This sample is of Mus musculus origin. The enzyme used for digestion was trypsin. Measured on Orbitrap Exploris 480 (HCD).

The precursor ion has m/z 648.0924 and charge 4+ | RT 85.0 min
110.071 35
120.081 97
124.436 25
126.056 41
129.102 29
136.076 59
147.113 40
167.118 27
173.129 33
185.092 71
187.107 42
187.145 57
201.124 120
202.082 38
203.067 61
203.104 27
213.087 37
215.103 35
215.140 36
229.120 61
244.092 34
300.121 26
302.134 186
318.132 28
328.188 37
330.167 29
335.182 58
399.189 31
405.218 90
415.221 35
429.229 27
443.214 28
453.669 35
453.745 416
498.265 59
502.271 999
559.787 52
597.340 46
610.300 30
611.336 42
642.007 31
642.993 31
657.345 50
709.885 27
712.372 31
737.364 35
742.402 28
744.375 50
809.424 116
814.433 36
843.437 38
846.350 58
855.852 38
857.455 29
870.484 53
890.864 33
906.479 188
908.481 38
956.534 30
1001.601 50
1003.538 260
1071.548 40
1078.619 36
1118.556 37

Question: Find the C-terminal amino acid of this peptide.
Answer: Residue: arginine (R).

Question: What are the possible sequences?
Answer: SDVLTLDVLDVVTTDPPPDVHVSR, probability 0.99

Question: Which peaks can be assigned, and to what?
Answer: 110.07 is immonium H | 173.13 is internal VT-CO | 185.09 is internal DP-CO | 187.11 is internal VS | 187.15 is internal LT-CO | 201.12 is internal VT | 203.07 is b2 | 203.10 is internal TT | 213.09 is internal DP | 215.10 is internal DV | 215.14 is internal LT | 229.12 is internal LD | 300.12 is internal TTD-H2O | 302.13 is b3 | 318.13 is internal TTD | 328.19 is internal DVL | 330.17 is internal TLD | 335.18 is y9³⁺ | 405.22 is y7²⁺ | 415.22 is b4 | 443.21 is internal DVLD | 453.75 is y8²⁺ | 498.27 is b5-H2O | 502.27 is y9²⁺ | 559.79 is y10²⁺ | 597.34 is y5 | 610.30 is y11²⁺ | 611.34 is b6-H2O | 712.37 is y6 | 744.38 is b7 | 809.42 is y7 | 843.44 is b8 | 906.48 is y8 | 956.53 is b9 | 1003.54 is y9 | 1071.55 is b10 | 1118.56 is y10

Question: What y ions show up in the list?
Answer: y5, y6, y7, y8, y9, y10 and y11.

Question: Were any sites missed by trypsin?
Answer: The peptide contains none.